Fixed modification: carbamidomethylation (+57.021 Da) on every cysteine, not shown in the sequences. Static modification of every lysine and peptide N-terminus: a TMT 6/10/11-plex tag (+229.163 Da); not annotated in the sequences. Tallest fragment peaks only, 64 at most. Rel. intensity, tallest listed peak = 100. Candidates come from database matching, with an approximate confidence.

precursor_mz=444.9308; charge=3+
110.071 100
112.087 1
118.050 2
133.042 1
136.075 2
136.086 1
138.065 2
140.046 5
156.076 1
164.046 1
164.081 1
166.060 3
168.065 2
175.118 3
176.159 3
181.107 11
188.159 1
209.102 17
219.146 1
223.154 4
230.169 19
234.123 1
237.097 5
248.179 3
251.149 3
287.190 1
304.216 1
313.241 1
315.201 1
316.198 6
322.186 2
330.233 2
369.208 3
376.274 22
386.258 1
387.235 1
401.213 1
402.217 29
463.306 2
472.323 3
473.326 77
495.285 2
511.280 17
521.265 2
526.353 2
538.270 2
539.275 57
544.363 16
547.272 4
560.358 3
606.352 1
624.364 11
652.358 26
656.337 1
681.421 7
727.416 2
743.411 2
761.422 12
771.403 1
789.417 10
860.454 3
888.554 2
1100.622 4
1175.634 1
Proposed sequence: GDHIHAPK, probability 99%
PTMs: only the fixed ones
Chemical formula: C54[13C]8H99N15[15N]2O15
Monoisotopic mass: 1331.7716 Da
Precursor mass error: -0.7 ppm
Share of listed intensity explained: 84%
Backbone bonds with an ion: 7 of 7
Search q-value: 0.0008
Ion assignments:
376.27 → y1
473.33 → y2
544.36 → y3
681.42 → y4
287.19 → b1
402.22 → b2
539.28 → b3
652.36 → b4
789.42 → b5
860.45 → b6
526.35 → y3-H2O
521.27 → b3-H2O
771.40 → b5-H2O
511.28 → a3
624.36 → a4
761.42 → a5
181.11 → int. HA-CO
209.10 → int. HA
223.15 → int. HI-CO
251.15 → int. HI
322.19 → int. IHA
110.07 → H immonium
230.17 → cleaved tag

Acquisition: The sample comes from Nematostella vectensis. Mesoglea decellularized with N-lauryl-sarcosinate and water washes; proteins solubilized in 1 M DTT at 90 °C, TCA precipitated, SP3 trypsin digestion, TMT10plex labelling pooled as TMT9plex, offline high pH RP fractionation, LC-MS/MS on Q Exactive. Sample conditions: material: decellularized mesoglea (extracellular matrix). Digestion was done with trypsin. Spectrometer: Q Exactive.